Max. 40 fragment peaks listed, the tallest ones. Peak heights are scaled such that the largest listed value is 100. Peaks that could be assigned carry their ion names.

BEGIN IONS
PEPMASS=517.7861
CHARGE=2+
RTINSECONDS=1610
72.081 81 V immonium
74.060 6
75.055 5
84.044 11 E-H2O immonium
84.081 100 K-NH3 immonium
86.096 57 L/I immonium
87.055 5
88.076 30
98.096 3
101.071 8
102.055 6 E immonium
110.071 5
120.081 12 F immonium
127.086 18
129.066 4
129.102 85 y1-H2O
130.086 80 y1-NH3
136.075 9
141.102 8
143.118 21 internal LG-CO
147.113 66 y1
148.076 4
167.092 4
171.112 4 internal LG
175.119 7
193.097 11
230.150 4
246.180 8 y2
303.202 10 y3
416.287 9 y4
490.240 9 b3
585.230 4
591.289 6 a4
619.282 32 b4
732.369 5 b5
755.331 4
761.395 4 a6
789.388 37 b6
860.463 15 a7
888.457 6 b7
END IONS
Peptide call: [Carbamidomethyl]-RFEELGVK
Reliability: 55%
Next best: RFE[Carbamidomethyl]ELGVK - 10%
The peaks do not settle the modification site.

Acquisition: Sample conditions: genotype: wild type. Protein cleavage by trypsin. Method used for fragmentation: HCD.